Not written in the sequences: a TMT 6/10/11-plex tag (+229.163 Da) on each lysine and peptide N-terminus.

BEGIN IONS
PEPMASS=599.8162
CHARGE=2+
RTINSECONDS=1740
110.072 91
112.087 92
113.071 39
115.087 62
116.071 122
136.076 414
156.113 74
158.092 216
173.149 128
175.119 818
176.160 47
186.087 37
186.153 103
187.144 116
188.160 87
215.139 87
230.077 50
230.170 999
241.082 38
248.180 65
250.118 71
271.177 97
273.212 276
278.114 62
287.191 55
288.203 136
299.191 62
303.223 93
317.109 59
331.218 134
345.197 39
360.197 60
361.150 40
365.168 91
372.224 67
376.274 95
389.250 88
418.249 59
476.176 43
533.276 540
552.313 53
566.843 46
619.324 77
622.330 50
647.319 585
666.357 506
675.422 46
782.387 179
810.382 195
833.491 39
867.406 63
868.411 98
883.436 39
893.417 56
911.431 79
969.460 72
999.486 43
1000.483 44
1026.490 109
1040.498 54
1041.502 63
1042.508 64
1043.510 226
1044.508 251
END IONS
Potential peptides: {"TSDNYTLR": "99%"}
PTMs: only the fixed ones; Theoretical neutral mass: 1197.6193 Da; Precursor error: -1.2 ppm; Intensity explained: 68%; Bonds covered: 7 of 7; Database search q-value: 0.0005; Organism: Pisum sativum; Measured neutral mass: 1197.618 Da
Fragment annotation:
175.119,y_1+ +R
288.203,y_2+ +L
389.250,y_3+ +T
552.313,y_4+ +Y
666.357,y_5+ +N
868.411,y_7+ +SD
331.218,b_1+ +T
418.249,b_2+ +S
533.276,b_3+ +D
647.319,b_4+ +N
810.382,b_5+ +Y
911.431,b_6+ +T
158.092,y_1-NH3+
271.177,y_2-NH3+
372.224,y_3-NH3+
893.417,b_6-H2O+
303.223,a_1+
619.324,a_4+
782.387,a_5+
883.436,a_6+
187.144,internal-TL-CO
215.139,internal-TL
230.077,internal-DN
250.118,internal-NY-CO
278.114,internal-NY
317.109,internal-SDN
112.087,imm R-NH3
136.076,imm Y
230.170,tag ion

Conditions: This sample is of Lathyrus oleraceus subsp. oleraceus origin. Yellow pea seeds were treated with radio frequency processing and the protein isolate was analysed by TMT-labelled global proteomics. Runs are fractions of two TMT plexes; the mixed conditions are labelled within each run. Enzyme: trypsin. Fragmentation: HCD; instrument: Q Exactive.